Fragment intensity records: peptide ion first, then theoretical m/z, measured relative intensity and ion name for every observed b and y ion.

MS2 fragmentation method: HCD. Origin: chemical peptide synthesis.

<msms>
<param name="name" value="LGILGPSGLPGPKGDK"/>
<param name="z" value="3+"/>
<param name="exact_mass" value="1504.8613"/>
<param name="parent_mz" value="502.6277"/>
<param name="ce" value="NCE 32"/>
<mz>147.113 171.113 284.197 319.161 349.695 397.281 454.302 478.264 526.790 544.309 555.301 601.330 611.843 668.385 680.385 695.409 696.896 698.383 811.467 868.489 955.521 1052.573 1109.595</mz>
<intensity>149 176 335 45 87 18 16 37 362 66 545 90 226 17 79 42 65 999 47 122 125 33 50</intensity>
<ann>"y1" "b2" "b3" "y3" "y7++" "b4" "b5" "y10++" "y11++" "y5" "y12++" "y6" "y13++" "y14++" "b15++" "b8" "y15++" "y7" "y8" "y9" "y10" "y11" "y12"</ann>
</msms>

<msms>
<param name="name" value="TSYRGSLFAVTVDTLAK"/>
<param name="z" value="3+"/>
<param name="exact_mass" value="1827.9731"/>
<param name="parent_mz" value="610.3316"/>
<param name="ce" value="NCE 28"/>
<mz>147.113 189.087 218.150 323.692 326.656 331.234 374.216 383.198 423.750 432.282 456.732 492.251 508.251 541.785 547.309 592.309 646.377 652.305 747.425 749.880 765.389 820.954 846.493 864.470 912.457 917.530 983.495 1064.599 1082.563 1183.611</mz>
<intensity>27 25 51 5 2 28 50 27 44 94 97 168 19 35 264 71 400 34 999 4 353 20 324 17 276 195 582 25 97 7</intensity>
<ann>"y1" "b2" "y2" "y6++" "b6++" "y3" "y7++" "b7++" "y8++" "y4" "b8++" "b9++" "b4" "b10++" "y5" "b11++" "y6" "b6" "y7" "b14++" "b7" "y15++" "y8" "y16++" "b8" "y9" "b9" "y10" "b10" "b11"</ann>
</msms>

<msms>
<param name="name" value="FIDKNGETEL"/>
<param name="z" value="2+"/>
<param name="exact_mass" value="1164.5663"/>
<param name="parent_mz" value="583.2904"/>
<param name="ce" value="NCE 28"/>
<mz>132.102 261.160 362.192 376.187 402.698 453.214 453.222 504.282 509.756 618.325 662.299 790.394 804.389 905.421 905.436 1018.505 1034.479</mz>
<intensity>309 218 62 56 29 33 33 46 34 52 31 76 110 999 999 121 196</intensity>
<ann>"y1" "b2" "y3" "b3" "b7++" "y8++" "b8++" "b4" "y9++" "b5" "y6" "y7" "b7" "y8" "b8" "y9" "b9"</ann>
</msms>

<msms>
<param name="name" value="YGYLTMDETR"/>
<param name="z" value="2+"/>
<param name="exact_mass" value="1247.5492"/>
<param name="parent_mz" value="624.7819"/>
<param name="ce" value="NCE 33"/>
<mz>175.119 221.092 276.167 326.142 376.666 384.155 405.209 433.208 497.239 514.740 520.236 598.287 651.277 752.324 865.408 1028.472 1085.493</mz>
<intensity>68 239 172 3 4 326 162 4 14 4 143 5 308 999 501 144 252</intensity>
<ann>"y1" "b2" "y2" "y5++" "y6++" "b3" "y3" "y7++" "b4" "y8++" "y4" "b5" "y5" "y6" "y7" "y8" "y9"</ann>
</msms>

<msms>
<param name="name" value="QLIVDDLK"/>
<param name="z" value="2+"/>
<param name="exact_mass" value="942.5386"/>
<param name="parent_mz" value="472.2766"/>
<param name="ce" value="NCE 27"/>
<mz>147.113 242.150 260.197 295.163 351.705 355.234 375.224 408.247 490.251 569.329 589.319 684.356 702.403 797.440 815.487</mz>
<intensity>171 147 705 17 156 67 151 4 565 4 999 21 713 10 63</intensity>
<ann>"y1" "b2" "y2" "y5++" "y6++" "b3" "y3" "y7++" "y4" "b5" "y5" "b6" "y6" "b7" "y7"</ann>
</msms>

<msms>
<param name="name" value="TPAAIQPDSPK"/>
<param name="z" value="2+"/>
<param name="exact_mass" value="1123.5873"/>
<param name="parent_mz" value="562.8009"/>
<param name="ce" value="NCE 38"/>
<mz>147.113 199.108 244.166 270.145 331.198 341.182 446.225 454.266 512.277 543.277 582.325 671.336 784.420 794.404 855.457 926.494 1023.547</mz>
<intensity>111 325 329 321 294 258 41 63 216 999 51 206 282 19 377 467 42</intensity>
<ann>"y1" "b2" "y2" "b3" "y3" "b4" "y4" "b5" "y10++" "y5" "b6" "y6" "y7" "b8" "y8" "y9" "y10"</ann>
</msms>

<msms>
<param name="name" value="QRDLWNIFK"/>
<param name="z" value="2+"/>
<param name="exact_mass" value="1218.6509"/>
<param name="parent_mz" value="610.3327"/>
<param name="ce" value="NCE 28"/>
<mz>147.113 294.181 400.194 407.204 407.265 463.746 521.308 699.357 813.400 926.484 1073.553</mz>
<intensity>503 790 78 285 93 235 71 142 807 999 510</intensity>
<ann>"y1" "y2" "b3" "b6++" "y3" "b7++" "y4" "b5" "b6" "b7" "b8"</ann>
</msms>

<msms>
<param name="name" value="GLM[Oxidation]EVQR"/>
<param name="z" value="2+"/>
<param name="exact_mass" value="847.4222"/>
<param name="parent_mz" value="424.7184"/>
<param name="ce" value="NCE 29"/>
<mz>171.113 175.119 303.178 318.148 339.666 396.208 402.246 447.191 531.289 678.324</mz>
<intensity>348 233 307 102 273 78 417 38 999 994</intensity>
<ann>"b2" "y1" "y2" "b3" "y5++" "y6++" "y3" "b4" "y4" "y5"</ann>
</msms>

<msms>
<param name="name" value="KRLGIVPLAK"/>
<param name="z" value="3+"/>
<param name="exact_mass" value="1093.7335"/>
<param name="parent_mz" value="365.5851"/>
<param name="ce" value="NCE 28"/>
<mz>147.113 214.647 218.150 228.158 264.181 284.700 285.203 331.234 334.234 382.761 398.287 428.287 455.309 474.821 483.827 527.355 568.393 667.461 697.461 877.598</mz>
<intensity>142 350 399 12 20 82 28 176 83 82 6 999 67 5 19 76 344 129 4 7</intensity>
<ann>"y1" "y4++" "y2" "b4++" "y5++" "b5++" "b2" "y3" "b6++" "b7++" "b3" "y4" "b4" "b9++" "y9++" "y5" "b5" "b6" "y7" "b8"</ann>
</msms>